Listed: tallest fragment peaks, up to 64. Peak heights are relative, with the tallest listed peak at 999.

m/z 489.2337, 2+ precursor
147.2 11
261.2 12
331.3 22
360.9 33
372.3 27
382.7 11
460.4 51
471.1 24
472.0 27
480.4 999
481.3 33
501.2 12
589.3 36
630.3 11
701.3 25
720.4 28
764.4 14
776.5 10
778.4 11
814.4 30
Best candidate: QEMEEAIK
Match confidence: firm
Competing matches: n/a
Mods: none
Formula: C40H68N10O16S
Error: -0.7 ppm
Share of listed intensity explained: 90%
Observed mass: 976.453 Da
Order taken from the database: Q1-E2, A6-I7
Annotation:
480.4,precursor-H2O++
460.4,y(4)
589.3,y(5)
360.9,y(6)++
814.4,b(7)-NH3
720.4,y(6)
372.3,b(3)-NH3
701.3,b(6)-NH3
331.3,y(3)
501.2,b(4)-NH3
147.2,y(1)
630.3,b(5)-NH3

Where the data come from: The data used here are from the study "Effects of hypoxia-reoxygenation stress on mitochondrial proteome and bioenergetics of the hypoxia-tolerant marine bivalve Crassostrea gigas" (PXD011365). Taxon: Magallana gigas. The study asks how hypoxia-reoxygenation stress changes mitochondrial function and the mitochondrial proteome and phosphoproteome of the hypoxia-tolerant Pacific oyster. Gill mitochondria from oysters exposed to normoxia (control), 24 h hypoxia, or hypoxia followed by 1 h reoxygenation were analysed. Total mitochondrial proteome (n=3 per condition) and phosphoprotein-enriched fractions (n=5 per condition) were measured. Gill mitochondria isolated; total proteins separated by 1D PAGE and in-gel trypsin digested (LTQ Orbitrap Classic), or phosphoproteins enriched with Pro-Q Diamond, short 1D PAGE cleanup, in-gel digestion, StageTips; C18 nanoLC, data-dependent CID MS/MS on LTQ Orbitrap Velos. The sample: material: gill mitochondria; extract: phosphoprotein-enriched mitochondrial proteins. The peptides come from proteins digested with trypsin. The fragment scans are low resolution (about ±0.5 m/z).